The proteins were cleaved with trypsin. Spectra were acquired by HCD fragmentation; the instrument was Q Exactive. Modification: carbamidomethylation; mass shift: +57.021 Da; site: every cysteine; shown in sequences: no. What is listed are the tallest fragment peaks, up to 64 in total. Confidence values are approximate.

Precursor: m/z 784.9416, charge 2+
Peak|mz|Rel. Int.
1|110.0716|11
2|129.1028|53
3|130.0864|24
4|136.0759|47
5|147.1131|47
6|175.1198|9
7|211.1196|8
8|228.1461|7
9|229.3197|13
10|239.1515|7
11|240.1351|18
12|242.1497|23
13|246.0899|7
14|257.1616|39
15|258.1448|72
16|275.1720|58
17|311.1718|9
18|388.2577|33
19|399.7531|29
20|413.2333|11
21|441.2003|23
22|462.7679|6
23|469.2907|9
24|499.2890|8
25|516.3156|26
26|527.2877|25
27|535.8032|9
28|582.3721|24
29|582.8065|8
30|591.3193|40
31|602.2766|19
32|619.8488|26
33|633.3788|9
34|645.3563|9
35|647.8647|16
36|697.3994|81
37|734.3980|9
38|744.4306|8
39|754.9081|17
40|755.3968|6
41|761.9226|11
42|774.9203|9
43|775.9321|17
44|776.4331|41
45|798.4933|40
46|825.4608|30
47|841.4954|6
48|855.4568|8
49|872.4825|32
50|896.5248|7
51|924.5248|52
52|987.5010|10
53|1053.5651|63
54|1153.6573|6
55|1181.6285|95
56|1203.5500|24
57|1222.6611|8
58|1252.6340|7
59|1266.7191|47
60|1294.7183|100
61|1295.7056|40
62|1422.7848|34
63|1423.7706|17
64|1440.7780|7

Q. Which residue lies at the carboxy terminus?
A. K, that is, lysine.

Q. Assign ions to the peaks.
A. 129.1028 -> y(1)-H2O, 130.0864 -> y(1)-NH3, 147.1131 -> y(1), 211.1196 -> b(2)-NH3, 228.1461 -> b(2), 242.1497 -> int QL, 257.1616 -> y(2)-H2O, 258.1448 -> y(2)-NH3, 275.1720 -> y(2), 388.2577 -> y(3), 413.2333 -> b(7)²⁺, 462.7679 -> b(8)²⁺, 469.2907 -> b(4), 499.2890 -> y(4)-NH3, 516.3156 -> y(4), 527.2877 -> b(9)²⁺, 582.3721 -> b(5), 582.8065 -> b(10)-NH3²⁺, 591.3193 -> b(10)²⁺, 645.3563 -> y(5), 647.8647 -> b(11)²⁺, 697.3994 -> b(6), 744.4306 -> y(6), 775.9321 -> parent-H2O²⁺, 776.4331 -> parent-NH3²⁺, 825.4608 -> b(7), 855.4568 -> y(7)-NH3, 872.4825 -> y(7), 924.5248 -> b(8), 987.5010 -> y(8), 1053.5651 -> b(9), 1181.6285 -> b(10), 1266.7191 -> a(11), 1294.7183 -> b(11), 1422.7848 -> b(12)

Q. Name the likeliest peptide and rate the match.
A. ARQLLDQVEQIQK
Confidence: 0.99

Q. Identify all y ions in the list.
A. y1, y2, y3, y4, y5, y6, y7 and y8.

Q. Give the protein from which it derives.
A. Transmembrane emp24 domain-containing protein 4 (Tmed4, Q8R1V4), residues 160 to 172.

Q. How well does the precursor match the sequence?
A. A theoretical m/z of 784.9414 puts the error at +0.3 ppm.